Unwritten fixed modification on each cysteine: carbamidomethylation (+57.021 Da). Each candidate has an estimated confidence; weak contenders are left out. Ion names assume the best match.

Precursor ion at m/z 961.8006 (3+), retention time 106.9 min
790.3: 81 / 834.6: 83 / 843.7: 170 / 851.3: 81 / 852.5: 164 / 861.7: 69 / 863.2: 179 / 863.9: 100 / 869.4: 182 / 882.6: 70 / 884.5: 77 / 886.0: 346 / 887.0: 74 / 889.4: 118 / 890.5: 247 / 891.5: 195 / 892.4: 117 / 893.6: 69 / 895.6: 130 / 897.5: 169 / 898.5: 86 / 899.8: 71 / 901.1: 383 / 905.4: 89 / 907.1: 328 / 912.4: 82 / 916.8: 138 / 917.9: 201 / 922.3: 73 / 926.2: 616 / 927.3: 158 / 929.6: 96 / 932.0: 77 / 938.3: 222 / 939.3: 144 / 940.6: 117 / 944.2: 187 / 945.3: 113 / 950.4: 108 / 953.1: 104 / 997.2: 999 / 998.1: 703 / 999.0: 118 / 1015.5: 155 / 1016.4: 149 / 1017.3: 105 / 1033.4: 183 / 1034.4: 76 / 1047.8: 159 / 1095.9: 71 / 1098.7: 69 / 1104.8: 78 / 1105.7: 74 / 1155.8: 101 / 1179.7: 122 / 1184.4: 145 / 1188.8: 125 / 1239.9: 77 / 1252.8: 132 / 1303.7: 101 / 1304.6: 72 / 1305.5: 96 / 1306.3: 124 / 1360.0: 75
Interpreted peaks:
* 926.2 = y18²⁺
* 907.1 = b27³⁺
* 1033.4 = b10
* 852.5 = y8
* 1047.8 = y21²⁺
* 1015.5 = b10-H2O
* 1184.4 = b12-NH3 or y24²⁺
* 1252.8 = b25²⁺
* 1188.8 = b24²⁺
* 1155.8 = y23²⁺
* 790.3 = b7
* 884.5 = b18-H2O²⁺
* 1034.4 = b10+i
* 1360.0 = b27²⁺
* 1098.7 = y10
Potential peptides:
1. WSDQGTDSGVPAKIASANMDGTSVKTLF, probability 0.90
Modified residues: none; Chemical formula: C124H195N33O44S; Error: +1.5 ppm; Explained intensity: 24%; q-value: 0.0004; From protein: Low-density lipoprotein receptor-related protein 2 (LRP2, P98164); Protein's organism: Homo sapiens; Measured neutral mass: 2882.380 Da; Stretches of unproven order: W1-G5, T6-D7, S8-V10, P11-N18, M19-D20, G21-V24, T26-L27

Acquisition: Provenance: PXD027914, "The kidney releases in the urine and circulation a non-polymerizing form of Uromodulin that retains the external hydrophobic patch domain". The sample was prepared from Homo sapiens. Sample details: method: Orbitrap Fusion Lumos, chymotrypsin digest, CID. Digestion was done with chymotrypsin. Fragmented using CID. The fragment scans are low resolution (about ±0.5 m/z).